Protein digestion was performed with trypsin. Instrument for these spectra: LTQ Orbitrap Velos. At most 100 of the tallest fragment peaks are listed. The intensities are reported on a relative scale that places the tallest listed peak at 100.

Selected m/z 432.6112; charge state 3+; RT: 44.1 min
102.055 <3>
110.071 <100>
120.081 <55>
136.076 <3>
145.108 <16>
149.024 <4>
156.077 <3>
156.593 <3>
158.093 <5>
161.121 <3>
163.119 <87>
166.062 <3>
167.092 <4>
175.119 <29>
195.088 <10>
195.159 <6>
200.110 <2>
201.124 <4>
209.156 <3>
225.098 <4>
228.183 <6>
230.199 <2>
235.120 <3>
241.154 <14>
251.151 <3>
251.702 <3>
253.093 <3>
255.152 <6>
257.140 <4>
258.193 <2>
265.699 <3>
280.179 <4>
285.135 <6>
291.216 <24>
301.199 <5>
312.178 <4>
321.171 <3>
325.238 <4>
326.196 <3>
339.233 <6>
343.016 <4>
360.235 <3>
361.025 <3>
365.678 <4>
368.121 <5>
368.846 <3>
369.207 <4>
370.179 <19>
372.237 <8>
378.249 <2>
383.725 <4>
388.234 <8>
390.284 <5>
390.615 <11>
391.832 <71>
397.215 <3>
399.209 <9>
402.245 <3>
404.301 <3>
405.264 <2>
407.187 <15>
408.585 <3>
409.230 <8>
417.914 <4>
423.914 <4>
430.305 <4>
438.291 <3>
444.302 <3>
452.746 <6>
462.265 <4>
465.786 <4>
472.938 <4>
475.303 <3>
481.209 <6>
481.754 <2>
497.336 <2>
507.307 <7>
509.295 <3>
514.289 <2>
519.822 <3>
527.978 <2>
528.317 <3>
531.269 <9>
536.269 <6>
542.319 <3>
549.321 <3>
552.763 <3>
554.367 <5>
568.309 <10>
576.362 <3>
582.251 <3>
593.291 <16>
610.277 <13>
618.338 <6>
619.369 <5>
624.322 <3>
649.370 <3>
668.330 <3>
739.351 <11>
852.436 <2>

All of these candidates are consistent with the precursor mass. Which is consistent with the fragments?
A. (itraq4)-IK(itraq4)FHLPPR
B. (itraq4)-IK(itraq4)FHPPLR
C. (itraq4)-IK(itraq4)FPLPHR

It is C, (itraq4)-IK(itraq4)FPLPHR.

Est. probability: 95%
Peak assignments: imm. H at 110.07, imm. F at 120.08, y2^2+ at 156.59, y1-NH3 at 158.09, y1 at 175.12, a1 at 230.20, b1 at 258.19, b2^2+ at 265.70, y2 at 312.18, b3^2+ at 339.23, y6^2+ at 383.73, y3 at 409.23, b5^2+ at 444.30, y7^2+ at 519.82, y5 at 619.37